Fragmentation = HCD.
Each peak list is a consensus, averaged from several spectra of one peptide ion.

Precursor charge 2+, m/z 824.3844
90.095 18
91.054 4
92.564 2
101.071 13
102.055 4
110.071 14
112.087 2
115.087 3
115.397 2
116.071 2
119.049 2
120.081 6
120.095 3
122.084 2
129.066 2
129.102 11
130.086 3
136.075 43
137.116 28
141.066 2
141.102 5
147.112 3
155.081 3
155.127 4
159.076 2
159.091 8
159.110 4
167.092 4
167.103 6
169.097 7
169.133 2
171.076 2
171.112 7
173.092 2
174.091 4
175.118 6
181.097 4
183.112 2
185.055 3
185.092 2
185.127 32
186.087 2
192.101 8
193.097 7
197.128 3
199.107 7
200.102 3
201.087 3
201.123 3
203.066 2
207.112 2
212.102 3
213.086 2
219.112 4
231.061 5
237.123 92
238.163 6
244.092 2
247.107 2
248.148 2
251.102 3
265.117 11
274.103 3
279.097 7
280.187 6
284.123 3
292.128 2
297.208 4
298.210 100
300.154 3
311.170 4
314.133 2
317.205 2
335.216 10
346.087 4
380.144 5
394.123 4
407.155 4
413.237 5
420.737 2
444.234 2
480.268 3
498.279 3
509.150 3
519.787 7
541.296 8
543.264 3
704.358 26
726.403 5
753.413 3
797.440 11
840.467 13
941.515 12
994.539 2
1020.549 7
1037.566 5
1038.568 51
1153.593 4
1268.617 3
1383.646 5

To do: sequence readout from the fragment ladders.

The precursor appears at m/z 824.3844 with charge 2+; its neutral mass is 1646.754 Da.

Take water plus a proton (19.018) as the start and read the y series from the C-terminus:
y1 185.127: +166.109 = R(+10.01)
y2 298.210: +113.083 = L/I
y3 413.237: +115.027 = D
y4 541.296: +128.059 = Q
y5 704.358: +163.062 = Y
y6 840.467: +136.109 = K(+8.01)
y7 941.515: +101.048 = T
y8 1038.568: +97.053 = P
y9 1153.593: +115.025 = D
y10 1268.617: +115.024 = D
y11 1383.646: +115.029 = D
Final y -> MH+: 264.12 = maybe T + Y; order not shown

Reading from the N-terminal end, the b series starts at a proton (1.007):
b2 265.117: +264.110 = maybe T + Y; order not shown
b3 380.144: +115.027 = D

Sequence with mass gaps: {264.110}DDDPTK[Label:13C(6)15N(2)]YQDLR[Label:13C(6)15N(4)]. I and L are not distinguished.

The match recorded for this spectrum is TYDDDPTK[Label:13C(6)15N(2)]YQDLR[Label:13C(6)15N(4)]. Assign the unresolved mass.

264.110: TY, 264.111 by calculation
Peptide mass: 1646.754 Da (calculated).

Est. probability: 99%
Peak assignments:
101.071  imm. Q
136.075  imm. Y
171.112  int. PT-CO
181.097  int. PT-H2O
185.092  int. DP-CO
185.127  y1
199.107  int. PT
203.066  int. DD-CO
213.086  int. DP
231.061  int. DD
237.123  a2
238.163  int. TK[Label:13C(6)15N(2)]
244.092  int. QD
247.107  b2-H2O
251.102  int. YD-CO
265.117  b2
279.097  int. YD
292.128  int. YQ
298.210  y2
314.133  int. DPT
317.205  int. PTK[Label:13C(6)15N(2)]-H2O
335.216  int. PTK[Label:13C(6)15N(2)]
346.087  int. DDD
380.144  b3
394.123  int. YDD
407.155  int. YQD
413.237  y3
420.737  y6^2
498.279  int. PTK[Label:13C(6)15N(2)]Y
509.150  int. YDDD
519.787  y8^2
541.296  y4
543.264  int. K[Label:13C(6)15N(2)]YQD
704.358  y5
840.467  y6
941.515  y7
1020.549  y8-H2O
1038.568  y8
1153.593  y9
1268.617  y10
1383.646  y11